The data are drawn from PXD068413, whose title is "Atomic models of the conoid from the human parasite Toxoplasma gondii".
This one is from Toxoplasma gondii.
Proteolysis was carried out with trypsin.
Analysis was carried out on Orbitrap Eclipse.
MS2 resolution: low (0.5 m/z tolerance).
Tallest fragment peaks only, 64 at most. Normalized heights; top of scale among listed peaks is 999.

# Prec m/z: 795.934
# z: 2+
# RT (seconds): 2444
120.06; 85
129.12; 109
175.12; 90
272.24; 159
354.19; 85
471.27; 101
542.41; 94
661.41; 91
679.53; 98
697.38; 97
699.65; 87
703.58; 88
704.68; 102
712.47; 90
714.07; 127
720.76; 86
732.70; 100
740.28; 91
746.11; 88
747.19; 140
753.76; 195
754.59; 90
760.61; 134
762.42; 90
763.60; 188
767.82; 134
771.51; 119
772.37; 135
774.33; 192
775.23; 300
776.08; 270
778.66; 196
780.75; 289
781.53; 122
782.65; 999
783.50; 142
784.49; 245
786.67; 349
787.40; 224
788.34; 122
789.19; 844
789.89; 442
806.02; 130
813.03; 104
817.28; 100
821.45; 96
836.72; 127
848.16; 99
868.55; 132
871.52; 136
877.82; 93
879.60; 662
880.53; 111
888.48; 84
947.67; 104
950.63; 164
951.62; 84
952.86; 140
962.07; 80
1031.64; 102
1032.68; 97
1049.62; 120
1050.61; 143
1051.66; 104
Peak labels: 175.12 (y(1) +R), 272.24 (y(2) +P), 782.65 (y(8)), 879.60 (y(9) +P), 950.63 (y(10) +A), 1049.62 (y(11) +V), 760.61 (y(17)++), 471.27 (b(6)), 542.41 (b(7) +A), 712.47 (b(9) +VA), 1031.64 (y(11)-H2O), 786.67 (prec-H2O++), 783.50 (y(8) isotope), 880.53 (y(9) isotope), 951.62 (y(10) isotope)
Possible identities:
1) AAAVSAAVAPPSPSAAPR (confidence 90%)
PTMs: none | Calculated mass: 1589.8526 Da | Matched intensity: 31% | Bond coverage: 8 of 17 | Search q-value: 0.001 | Protein: Sodium:neurotransmitter symporter family protein (TGME49_264870, S8GH43) | Residues: 68-85